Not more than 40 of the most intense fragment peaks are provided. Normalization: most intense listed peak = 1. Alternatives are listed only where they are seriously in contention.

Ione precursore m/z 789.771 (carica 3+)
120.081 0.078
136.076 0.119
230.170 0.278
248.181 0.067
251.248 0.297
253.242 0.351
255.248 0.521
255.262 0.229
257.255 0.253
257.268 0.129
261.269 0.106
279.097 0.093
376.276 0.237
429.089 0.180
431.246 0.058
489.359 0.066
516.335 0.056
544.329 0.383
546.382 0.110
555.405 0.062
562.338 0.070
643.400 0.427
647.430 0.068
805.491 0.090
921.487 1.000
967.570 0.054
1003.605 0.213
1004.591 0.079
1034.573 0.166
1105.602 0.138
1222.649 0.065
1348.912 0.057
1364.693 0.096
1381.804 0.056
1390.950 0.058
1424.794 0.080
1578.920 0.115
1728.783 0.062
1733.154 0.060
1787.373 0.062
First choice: (tmt)-NSLVYDIAQMPTGTTGIK(tmt) - firm, 99%
Peak labels: y1 376.276; y2 489.359; y3 546.382; y4 647.430; y6 805.491; y8 1003.605; b2 431.246; b3 544.329; b4 643.400; b6 921.487; b7 1034.573; b8 1105.602; a3 516.335; int(YD) 279.097; imm Y 136.076; cleaved tag 230.170

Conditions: The sample was taken from Cyprinodon variegatus. Sample details: run type: fraction series; material: liver; sex: male; TMT mix: 5 ethinyl estradiol 100 ng/L pools and 5 solvent control (DMSO) pools; time: 7 days exposure. Proteolytic enzyme: trypsin. Measured on LTQ Orbitrap Elite.